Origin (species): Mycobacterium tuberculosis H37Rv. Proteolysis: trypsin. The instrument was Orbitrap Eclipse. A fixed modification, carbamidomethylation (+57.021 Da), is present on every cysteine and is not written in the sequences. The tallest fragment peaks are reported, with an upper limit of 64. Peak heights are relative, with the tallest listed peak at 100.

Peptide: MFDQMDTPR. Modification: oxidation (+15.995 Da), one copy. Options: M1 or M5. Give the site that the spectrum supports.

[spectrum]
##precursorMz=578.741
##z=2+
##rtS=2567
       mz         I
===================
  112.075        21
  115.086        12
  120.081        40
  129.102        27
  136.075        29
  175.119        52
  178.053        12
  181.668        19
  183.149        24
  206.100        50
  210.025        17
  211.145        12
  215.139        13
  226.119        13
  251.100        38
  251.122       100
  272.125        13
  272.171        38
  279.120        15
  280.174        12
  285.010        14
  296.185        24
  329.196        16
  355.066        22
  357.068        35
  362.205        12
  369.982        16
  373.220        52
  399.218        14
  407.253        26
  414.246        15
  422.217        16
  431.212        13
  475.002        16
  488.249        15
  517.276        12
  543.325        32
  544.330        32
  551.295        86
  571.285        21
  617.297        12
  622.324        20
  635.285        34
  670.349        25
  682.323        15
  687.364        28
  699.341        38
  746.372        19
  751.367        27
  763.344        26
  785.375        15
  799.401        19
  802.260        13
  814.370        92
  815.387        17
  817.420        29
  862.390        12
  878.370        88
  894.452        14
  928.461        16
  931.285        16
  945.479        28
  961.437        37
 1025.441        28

Position of the modification: M5. Written out: MFDQM[Oxidation]DTPR. Ion(s) y5+ at 635.285, y7+ at 878.370 and y8+ at 1025.441: match for M5, no match for M1.

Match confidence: very high
Fragment ions:
- 120.081: imm. F
- 175.119: y1+
- 251.122: a2+
- 272.171: y2+
- 279.120: b2+
- 373.220: y3+
- 488.249: y4+
- 571.285: y5-CH4SO+
- 635.285: y5+
- 699.341: y6-CH4SO+
- 763.344: y6+
- 814.370: y7-CH4SO+
- 878.370: y7+
- 961.437: y8-CH4SO+
- 1025.441: y8+